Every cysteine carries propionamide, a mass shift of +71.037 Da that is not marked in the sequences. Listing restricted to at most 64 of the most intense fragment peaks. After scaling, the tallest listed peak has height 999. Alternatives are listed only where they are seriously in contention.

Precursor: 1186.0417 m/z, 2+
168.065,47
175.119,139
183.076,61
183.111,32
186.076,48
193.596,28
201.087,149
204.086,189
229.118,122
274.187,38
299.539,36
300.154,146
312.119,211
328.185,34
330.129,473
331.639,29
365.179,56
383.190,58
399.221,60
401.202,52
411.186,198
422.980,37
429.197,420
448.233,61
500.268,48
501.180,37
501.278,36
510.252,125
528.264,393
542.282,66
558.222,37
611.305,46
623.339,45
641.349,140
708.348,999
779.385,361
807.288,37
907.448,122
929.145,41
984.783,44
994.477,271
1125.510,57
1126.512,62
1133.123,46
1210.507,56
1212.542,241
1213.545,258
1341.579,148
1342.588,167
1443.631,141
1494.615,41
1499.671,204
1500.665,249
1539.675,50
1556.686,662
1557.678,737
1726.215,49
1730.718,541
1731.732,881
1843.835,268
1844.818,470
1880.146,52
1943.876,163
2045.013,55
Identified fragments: 708.35 [y5], 1731.73 [y15+i], 1557.68 [y14+i], 1556.69 [y14], 1730.72 [y15], 330.13 [b3], 429.20 [b4], 528.26 [b5], 779.39 [y6], 994.48 [y8], 1213.55 [y10+i], 1500.67 [y13+i], 1212.54 [y10], 312.12 [b3-H2O], 1499.67 [y13], 411.19 [b4-H2O], 1342.59 [y11+i], 201.09 [b2], 1341.58 [y11], 300.15 [internal AEV], 641.35 [b6], 175.12 [y1], 510.25 [b5-H2O], 229.12 [internal EV], 907.45 [y7], 1126.51 [y9+i], 183.08 [b2-H2O], 448.23 [y3], 399.22 [internal AEVV], 1125.51 [y9], 401.20 [a4], 500.27 [a5], 623.34 [b6-H2O], 274.19 [y2], 328.19 [internal EVV]
Proposed sequence: EAEVVLCGGTESMSQAPYCVR (near certain)
Elemental formula: C98H159N27O35S3
From protein: 3-ketoacyl-CoA thiolase, mitochondrial (ACAA2, P42765)
Position in protein: 110-130
Species: Homo sapiens
Precursor neutral mass: 2370.069 Da
Stretches of unproven order: E1-A2, G9-T10, P17-Y18

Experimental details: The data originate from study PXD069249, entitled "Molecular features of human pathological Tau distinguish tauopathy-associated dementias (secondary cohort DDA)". Sample organism: Homo sapiens. Pathological Tau was isolated from post-mortem brain tissue of people with different tauopathies to find disease-specific molecular features. This subset compares progressive supranuclear palsy, corticobasal degeneration and Pick's disease in one brain region (Brodmann area 39). Experimental condition: material: brain tissue, Brodmann area 39; extract: sarkosyl-insoluble fraction; clinical group: Pick's disease. The protein sample was treated with trypsin for digestion. Which instrument and fragmentation? Q Exactive HF and HCD.